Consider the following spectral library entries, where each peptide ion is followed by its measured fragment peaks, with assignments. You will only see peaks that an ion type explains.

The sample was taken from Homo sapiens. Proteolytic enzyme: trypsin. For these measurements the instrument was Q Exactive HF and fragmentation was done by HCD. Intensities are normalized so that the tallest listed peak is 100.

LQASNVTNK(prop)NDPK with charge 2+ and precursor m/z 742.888
129.103	18	y_1-H2O
130.086	3	y_1-NH3
147.113	9	y_1
172.107	3	int. QA-CO
200.102	6	int. QA
214.154	6	a_2
225.124	28	b_2-NH3
226.154	12	y_2-H2O
242.150	100	b_2
244.166	93	y_2
273.119	6	int. ASN
296.161	3	b_3-NH3
299.171	5	int. NK(prop)
313.187	31	b_3
359.190	7	y_3
372.187	11	int. ASNV
382.206	5	b_4-H2O
400.220	9	b_4
414.196	7	int. K(prop)ND
455.223	4	y_4-H2O
456.209	3	y_4-NH3
473.237	15	y_4
496.245	3	b_5-H2O
497.233	8	b_5-NH3
514.259	6	b_5
528.241	12	int. NK(prop)ND
578.289	5	y_10-NH3^2
596.299	4	b_6-NH3
613.332	13	b_6
657.355	11	y_5
677.343	5	y_12-H2O^2
677.836	6	y_12-NH3^2
733.878	9	parent-H2O^2
754.370	9	y_6-NH3
771.402	30	y_6
855.414	5	y_7-NH3
872.448	76	y_7
971.518	23	y_8
1085.563	23	y_9
1155.555	6	y_10-NH3
1172.592	40	y_10
1241.609	4	b_11
1243.629	80	y_11
Estimated confidence: 90%